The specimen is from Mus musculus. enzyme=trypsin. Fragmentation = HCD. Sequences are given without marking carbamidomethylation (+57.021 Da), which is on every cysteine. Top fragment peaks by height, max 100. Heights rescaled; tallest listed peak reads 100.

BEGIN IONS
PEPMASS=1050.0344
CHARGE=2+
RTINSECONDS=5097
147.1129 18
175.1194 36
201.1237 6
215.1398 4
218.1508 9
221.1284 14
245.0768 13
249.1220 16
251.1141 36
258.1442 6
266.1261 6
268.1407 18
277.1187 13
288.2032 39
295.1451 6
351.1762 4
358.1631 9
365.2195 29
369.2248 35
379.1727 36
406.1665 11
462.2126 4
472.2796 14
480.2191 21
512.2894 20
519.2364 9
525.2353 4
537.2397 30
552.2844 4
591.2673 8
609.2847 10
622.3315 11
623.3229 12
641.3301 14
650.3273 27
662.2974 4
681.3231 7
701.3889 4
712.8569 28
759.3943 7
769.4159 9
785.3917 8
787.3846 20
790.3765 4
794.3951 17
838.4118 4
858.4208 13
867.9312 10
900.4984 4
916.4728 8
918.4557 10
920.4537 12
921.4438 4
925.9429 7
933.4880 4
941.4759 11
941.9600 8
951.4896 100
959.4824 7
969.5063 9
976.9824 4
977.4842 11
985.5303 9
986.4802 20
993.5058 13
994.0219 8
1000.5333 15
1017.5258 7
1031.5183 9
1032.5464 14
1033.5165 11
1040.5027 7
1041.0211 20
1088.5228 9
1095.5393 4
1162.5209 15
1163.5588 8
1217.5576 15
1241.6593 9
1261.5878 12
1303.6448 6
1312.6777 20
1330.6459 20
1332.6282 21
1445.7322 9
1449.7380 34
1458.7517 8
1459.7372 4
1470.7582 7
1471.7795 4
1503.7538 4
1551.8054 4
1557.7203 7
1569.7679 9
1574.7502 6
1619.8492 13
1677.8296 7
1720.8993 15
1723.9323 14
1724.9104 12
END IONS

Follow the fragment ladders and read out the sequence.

The precursor, m/z 1050.0344 with charge state 2+, has neutral mass 2098.054 Da.

Beginning at water plus a proton (19.018), read the y ions from the C-terminus:
y1 147.1129: +128.0951 = K
y2 218.1508: +71.0379 = A
y3 365.2195: +147.0687 = F
y4 512.2894: +147.0699 = F
y5 641.3301: +129.0407 = E
y6 769.4159: +128.0858 = K
y ion 1312.6777: +543.2618 = a stretch that the mass alone does not identify
y ion 1449.7380: +137.0603 = H
y ion 1619.8492: +170.1112 = tentatively A + V, or G + L/I, order unknown
y ion 1720.8993: +101.0501 = T
Taking the last y ion from MH+ leaves 378.16 = a stretch that the mass alone does not identify

Start at 1.007 (a proton) and follow the b series from the N-terminus:
b2 251.1141: +250.1068 = tentatively S + Y, order unknown
b3 379.1727: +128.0586 = Q
b4 480.2191: +101.0464 = T
b5 537.2397: +57.0206 = G
b6 650.3273: +113.0876 = L/I
b7 787.3846: +137.0573 = H
b8 858.4208: +71.0362 = A
b9 959.4824: +101.0616 = T
b10 1088.5228: +129.0404 = E
b11 1217.5576: +129.0348 = E
b12 1330.6459: +113.0883 = L/I
b13 1458.7517: +128.1058 = K

Reading, N- to C-terminus: [250.1068 Da]QTGLHATEELKEFFAK (unresolved stretches are given as masses). Any L could be I.

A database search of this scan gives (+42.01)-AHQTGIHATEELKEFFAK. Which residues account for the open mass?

Gap 250.1068 -> (+42.01)-AH (250.107)
The peptide's calculated mass is 2098.048 Da.

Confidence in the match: 99%
Peaks accounted for: [(147.1129, "y1"), (201.1237, "y2-NH3"), (218.1508, "y2"), (249.1220, "EF-CO internal"), (251.1141, "b2"), (258.1442, "KE internal"), (266.1261, "HQ internal"), (277.1187, "EF internal"), (295.1451, "FF internal"), (351.1762, "a3"), (365.2195, "y3"), (379.1727, "b3"), (462.2126, "b4-H2O"), (480.2191, "b4"), (512.2894, "y4"), (519.2364, "b5-H2O"), (537.2397, "b5"), (552.2844, "KEFF internal"), (609.2847, "b11²⁺"), (622.3315, "a6"), (623.3229, "y5-H2O"), (641.3301, "y5"), (650.3273, "b6"), (759.3943, "a7"), (769.4159, "y6"), (785.3917, "b14-H2O²⁺"), (787.3846, "b7"), (794.3951, "b14²⁺"), (858.4208, "b8"), (867.9312, "b15²⁺"), (916.4728, "y16-NH3²⁺"), (941.4759, "b16²⁺"), (959.4824, "b9"), (976.9824, "b17²⁺"), (993.5058, "y17²⁺"), (1041.0211, "parent-H2O²⁺"), (1088.5228, "b10"), (1217.5576, "b11"), (1241.6593, "y10"), (1312.6777, "y11"), (1330.6459, "b12"), (1449.7380, "y12"), (1458.7517, "b13"), (1569.7679, "b14-H2O"), (1619.8492, "y14"), (1720.8993, "y15")]